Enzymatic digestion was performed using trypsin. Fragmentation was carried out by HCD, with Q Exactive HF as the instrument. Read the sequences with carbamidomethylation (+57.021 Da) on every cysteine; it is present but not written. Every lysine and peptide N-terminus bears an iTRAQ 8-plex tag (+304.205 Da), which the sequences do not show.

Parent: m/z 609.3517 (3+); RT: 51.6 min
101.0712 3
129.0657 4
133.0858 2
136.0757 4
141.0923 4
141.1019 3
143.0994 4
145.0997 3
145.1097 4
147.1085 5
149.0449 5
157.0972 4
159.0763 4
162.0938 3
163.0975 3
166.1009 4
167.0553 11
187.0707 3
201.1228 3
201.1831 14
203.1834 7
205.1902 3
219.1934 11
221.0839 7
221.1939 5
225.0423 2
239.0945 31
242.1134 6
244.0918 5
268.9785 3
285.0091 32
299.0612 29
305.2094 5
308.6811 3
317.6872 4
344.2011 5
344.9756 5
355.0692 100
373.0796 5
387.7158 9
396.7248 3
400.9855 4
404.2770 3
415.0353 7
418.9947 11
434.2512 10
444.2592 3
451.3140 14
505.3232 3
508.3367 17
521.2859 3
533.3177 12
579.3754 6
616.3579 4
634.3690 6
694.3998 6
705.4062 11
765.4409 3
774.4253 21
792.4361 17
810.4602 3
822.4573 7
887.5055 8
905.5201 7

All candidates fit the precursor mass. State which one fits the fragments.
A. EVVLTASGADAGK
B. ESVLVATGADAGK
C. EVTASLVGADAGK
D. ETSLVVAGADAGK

The answer is C. Matched b and y ion counts: 8 for A, 8 for B, 12 for C and 7 for D.

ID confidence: 99%
Interpreted peaks:
  774.4253 b5-H2O+
  508.3367 y2+
  792.4361 b5+
  451.3140 y1+
  533.3177 b2+
  705.4062 b4+
  434.2512 b1+
  887.5055 b6-H2O+
  822.4573 y6+
  905.5201 b6+
  579.3754 y3+
  694.3998 y4+
  634.3690 b3+
  305.2094 tag ion
  244.0918 internal-GAD
  616.3579 b3-H2O+
  505.3232 a2+
  765.4409 y5+